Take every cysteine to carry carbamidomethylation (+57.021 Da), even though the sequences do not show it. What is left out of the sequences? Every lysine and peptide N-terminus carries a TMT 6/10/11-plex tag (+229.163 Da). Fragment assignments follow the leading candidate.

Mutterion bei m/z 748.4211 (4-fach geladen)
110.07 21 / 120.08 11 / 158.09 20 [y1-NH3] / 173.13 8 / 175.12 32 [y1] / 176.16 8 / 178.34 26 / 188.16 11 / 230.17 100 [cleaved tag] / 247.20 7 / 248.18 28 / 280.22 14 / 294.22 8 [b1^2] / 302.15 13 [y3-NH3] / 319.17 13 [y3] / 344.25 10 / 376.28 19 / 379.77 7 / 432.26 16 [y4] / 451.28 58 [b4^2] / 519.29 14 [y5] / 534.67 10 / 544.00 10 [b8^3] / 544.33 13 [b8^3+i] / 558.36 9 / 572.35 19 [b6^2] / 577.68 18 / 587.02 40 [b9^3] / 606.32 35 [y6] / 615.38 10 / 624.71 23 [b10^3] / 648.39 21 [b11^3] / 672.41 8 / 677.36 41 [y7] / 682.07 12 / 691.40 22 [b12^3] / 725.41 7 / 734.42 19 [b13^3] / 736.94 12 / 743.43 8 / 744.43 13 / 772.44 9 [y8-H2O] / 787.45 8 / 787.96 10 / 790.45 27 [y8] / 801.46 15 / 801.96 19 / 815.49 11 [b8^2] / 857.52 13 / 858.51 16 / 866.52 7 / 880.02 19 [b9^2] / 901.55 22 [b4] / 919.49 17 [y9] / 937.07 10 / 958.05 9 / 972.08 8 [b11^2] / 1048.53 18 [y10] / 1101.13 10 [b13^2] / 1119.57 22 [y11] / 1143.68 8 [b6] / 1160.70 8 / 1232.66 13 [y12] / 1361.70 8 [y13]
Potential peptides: {"KQADLEKEELAEELASSLSGR": 0.99}
Modifications: only the fixed ones
Elemental formula: C120[13C]12H223N30[15N]3O44
Monoisotopic mass: 2989.6540 Da
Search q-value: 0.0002
Protein match: Myosin-11 (MYH11, P35749)
Measured neutral mass: 2989.655 Da

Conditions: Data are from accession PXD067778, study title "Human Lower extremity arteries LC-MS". Organism: Homo sapiens. The sample: material: lower extremity artery. Digestion of the proteins employed trypsin. Instrument: TripleTOF 5600 (fragmentation by HCD).